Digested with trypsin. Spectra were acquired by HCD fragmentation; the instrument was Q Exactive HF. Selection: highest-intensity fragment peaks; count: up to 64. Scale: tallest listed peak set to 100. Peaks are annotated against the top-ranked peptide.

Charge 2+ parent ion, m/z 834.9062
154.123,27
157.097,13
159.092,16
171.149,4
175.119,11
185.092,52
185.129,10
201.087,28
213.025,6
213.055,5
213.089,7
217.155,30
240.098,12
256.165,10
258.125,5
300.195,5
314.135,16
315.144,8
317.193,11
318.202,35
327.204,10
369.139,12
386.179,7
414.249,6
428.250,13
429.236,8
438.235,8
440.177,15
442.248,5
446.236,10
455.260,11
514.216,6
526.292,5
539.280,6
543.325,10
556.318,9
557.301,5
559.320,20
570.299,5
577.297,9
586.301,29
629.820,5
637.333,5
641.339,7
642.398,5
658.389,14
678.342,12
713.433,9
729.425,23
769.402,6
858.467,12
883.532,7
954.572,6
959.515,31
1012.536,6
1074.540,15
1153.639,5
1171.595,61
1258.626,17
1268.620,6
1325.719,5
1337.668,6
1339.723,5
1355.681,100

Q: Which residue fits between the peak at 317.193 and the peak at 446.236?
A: Peak-to-peak difference 129.043; matches glutamate (E), residue mass 129.043.

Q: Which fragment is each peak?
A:
  175.119 y1
  317.193 y3
  446.236 y4
  559.320 y5
  658.389 y6
  729.425 y7
  858.467 y8
  959.515 y9
  1074.540 y10
  1171.595 y11
  586.301 y11++
  1258.626 y12
  629.820 y12++
  1355.681 y13
  678.342 y13++
  185.092 b2
  314.135 b3
  577.297 y11-H2O++
  1337.668 y13-H2O
  157.097 a2
  201.087 internal AE
  514.216 internal PDTEA

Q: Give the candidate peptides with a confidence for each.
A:
1. (ac)-AAEPSPDTEAVLEAAR 99%